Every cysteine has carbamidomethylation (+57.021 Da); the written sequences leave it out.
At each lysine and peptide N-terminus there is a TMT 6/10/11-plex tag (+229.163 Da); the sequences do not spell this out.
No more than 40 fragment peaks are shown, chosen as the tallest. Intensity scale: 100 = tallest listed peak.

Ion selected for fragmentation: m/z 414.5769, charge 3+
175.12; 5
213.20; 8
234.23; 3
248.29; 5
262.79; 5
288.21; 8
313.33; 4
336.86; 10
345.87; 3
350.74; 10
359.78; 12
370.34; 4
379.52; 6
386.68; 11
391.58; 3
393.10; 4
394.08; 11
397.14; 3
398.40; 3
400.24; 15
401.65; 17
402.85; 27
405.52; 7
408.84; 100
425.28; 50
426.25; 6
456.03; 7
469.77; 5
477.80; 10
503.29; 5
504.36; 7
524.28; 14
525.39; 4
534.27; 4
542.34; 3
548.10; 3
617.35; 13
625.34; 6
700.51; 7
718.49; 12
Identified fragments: y1 +R (175.12) | y2 +I (288.21) | y3 +H (425.28) | y3^2 (213.20) | y4 +V (524.28) | y4^2 (262.79) | y5 +T (625.34) | y5^2 (313.33) | y6^2 +N (370.34) | b3 +ATT (503.29) | b4 +N (617.35) | b5 +T (718.49) | b5^2 (359.78) | b7^2 +VH (477.80) | b8^2 +I (534.27) | b5-18^2 (350.74) | b6-18^2 (400.24) | prec-18^3 (408.84) | y3 13C (426.25)
Candidate: ATTNTVHIR (high)
Modified residues: only the fixed ones | Calculated monoisotopic mass: 1240.7091 Da | Mass error: -0.2 ppm | Explained intensity: 66% | Bonds covered: 6 of 8 | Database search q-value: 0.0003 | Observed mass: 1240.709 Da | Order taken from the database: A1-T3

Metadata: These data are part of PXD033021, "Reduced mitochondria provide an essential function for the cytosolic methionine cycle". Sample source (organism): Paratrimastix pyriformis. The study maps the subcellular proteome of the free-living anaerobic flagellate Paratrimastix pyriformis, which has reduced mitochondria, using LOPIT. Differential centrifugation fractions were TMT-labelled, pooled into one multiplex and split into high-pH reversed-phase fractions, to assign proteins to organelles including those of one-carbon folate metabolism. Experimental condition: material: cells; tmt channels: differential centrifugation subcellular fractions (LOPIT). Protein cleavage by trypsin. The mass spectrometer used was Orbitrap Fusion, with CID as the fragmentation method. The fragment scans are low resolution (about ±0.5 m/z).